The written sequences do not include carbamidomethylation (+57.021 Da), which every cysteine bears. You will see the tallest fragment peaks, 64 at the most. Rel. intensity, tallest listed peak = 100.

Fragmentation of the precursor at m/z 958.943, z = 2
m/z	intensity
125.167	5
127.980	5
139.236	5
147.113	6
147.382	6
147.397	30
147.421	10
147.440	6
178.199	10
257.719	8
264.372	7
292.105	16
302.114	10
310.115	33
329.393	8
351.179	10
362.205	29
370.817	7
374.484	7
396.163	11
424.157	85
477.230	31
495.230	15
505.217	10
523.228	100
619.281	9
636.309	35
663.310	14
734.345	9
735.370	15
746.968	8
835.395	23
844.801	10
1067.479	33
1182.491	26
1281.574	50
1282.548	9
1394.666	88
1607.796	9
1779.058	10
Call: GDHNVIVDTMTAWDSQK - 99%
PTMs: none
Matched intensity: 82%
Bonds covered: 12 of 16
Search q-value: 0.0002
From protein: Metallo-beta-lactamase domain-containing protein 1 (LOC113507851, A0A7E5X2G4)
Residues: 31-47
Organism: Trichoplusia ni
Observed mass: 1915.871 Da
Annotated peaks: b5 = 523.228 | y12 = 1394.666 | b4 = 424.157 | y11 = 1281.574 | b6 = 636.309 | y9 = 1067.479 | b3 = 310.115 | y4 = 477.230 | y3 = 362.205 | y10 = 1182.491 | y7 = 835.395 | b3-H2O = 292.105 | a5 = 495.230 | b7 = 735.370 | y5 = 663.310 | a4 = 396.163 | int WD = 302.114 | int HNV = 351.179 | b5-H2O = 505.217 | b6-NH3 = 619.281 | y6 = 734.345 | y14 = 1607.796 | y1 = 147.113

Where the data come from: Organisms in this study: Spodoptera frugiperda and Trichoplusia ni. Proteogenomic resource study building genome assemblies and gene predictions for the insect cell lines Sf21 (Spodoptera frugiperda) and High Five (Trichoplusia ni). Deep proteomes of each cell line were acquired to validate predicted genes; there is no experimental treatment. Proteins were cut into peptides with trypsin. Processing: isotope clusters collapsed and converted to charge 1; other peaks left as measured.